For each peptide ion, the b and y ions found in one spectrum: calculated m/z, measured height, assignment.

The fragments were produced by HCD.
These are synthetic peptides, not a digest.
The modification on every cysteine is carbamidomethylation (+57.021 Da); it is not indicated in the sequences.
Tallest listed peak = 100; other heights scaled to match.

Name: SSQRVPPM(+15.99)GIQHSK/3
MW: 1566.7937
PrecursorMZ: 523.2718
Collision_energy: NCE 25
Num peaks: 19
175.071 11 b2
234.145 5 y2
279.653 11 b5²⁺
328.180 32 b6²⁺
376.706 21 b7²⁺
450.224 26 b8²⁺
459.231 16 b4
499.262 11 y4
505.758 100 y9²⁺
535.277 5 b10²⁺
558.299 68 b5
633.343 11 y11²⁺
667.835 5 b12²⁺
669.368 42 y6
697.372 26 y12²⁺
711.351 5 b13²⁺
740.888 11 y13²⁺
816.403 11 y7
913.456 21 y8

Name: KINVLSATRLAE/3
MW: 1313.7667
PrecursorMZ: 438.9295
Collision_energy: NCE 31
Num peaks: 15
148.060 16 y1
219.098 5 y2
242.186 2 b2
328.211 3 b6²⁺
356.229 11 b3
455.298 67 b4
488.283 8 y4
492.303 5 b9²⁺
548.846 1 b10²⁺
568.382 7 b5
589.330 32 y5
655.414 3 b6
660.367 27 y6
747.400 100 y7
860.484 2 y8

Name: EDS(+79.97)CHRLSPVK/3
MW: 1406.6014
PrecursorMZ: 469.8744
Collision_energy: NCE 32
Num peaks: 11
147.113 100 y1
245.077 3 b2
246.181 6 y2
343.234 23 y3
350.229 21 y6²⁺
418.759 38 y7²⁺
430.266 13 y4
498.774 11 y8²⁺
543.350 9 y5
582.273 33 y9²⁺
699.451 2 y6

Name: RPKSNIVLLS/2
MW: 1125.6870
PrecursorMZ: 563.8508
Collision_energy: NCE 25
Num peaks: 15
106.050 2 y1
219.134 19 y2
254.161 4 b2
332.218 6 y3
348.711 3 b6²⁺
382.256 1 b3
398.245 17 b7²⁺
431.286 2 y4
454.787 100 b8²⁺
511.329 81 b9²⁺
583.331 1 b5
696.415 9 b6
795.484 31 b7
908.568 45 b8
1021.652 1 b9

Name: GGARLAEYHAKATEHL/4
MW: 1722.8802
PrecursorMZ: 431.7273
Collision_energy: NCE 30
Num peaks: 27
115.050 20 b2
132.102 19 y1
171.598 7 b4²⁺
269.161 41 y2
302.831 10 y8³⁺
342.188 36 b4
357.186 27 y9³⁺
385.214 15 y7²⁺
398.203 12 y3
453.743 62 y8²⁺
455.272 23 b5
478.241 15 b9²⁺
499.251 20 y4
513.607 17 y13³⁺
513.759 6 b10²⁺
526.310 21 b6
531.602 29 b15³⁺
535.275 58 y9²⁺
537.286 82 y14³⁺
556.294 100 y15³⁺
570.288 31 y5
599.796 21 y10²⁺
635.315 20 y11²⁺
655.352 52 b7
698.383 28 y6
769.420 36 y7
818.416 15 b8

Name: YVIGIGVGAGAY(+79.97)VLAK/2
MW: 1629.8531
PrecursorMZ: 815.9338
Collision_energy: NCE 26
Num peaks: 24
147.113 4 y1
218.150 7 y2
263.139 38 b2
331.234 4 y3
376.223 5 b3
433.245 36 b4
543.273 3 y11²⁺
546.329 18 b5
599.815 4 y12²⁺
603.350 9 b6
628.326 17 y13²⁺
673.332 4 y5
684.868 48 y14²⁺
702.419 12 b7
734.402 3 y15²⁺
759.440 12 b8
801.391 32 y7
872.428 13 y8
929.449 79 y9
1028.518 16 y10
1085.539 100 y11
1198.623 10 y12
1255.645 39 y13
1368.729 10 y14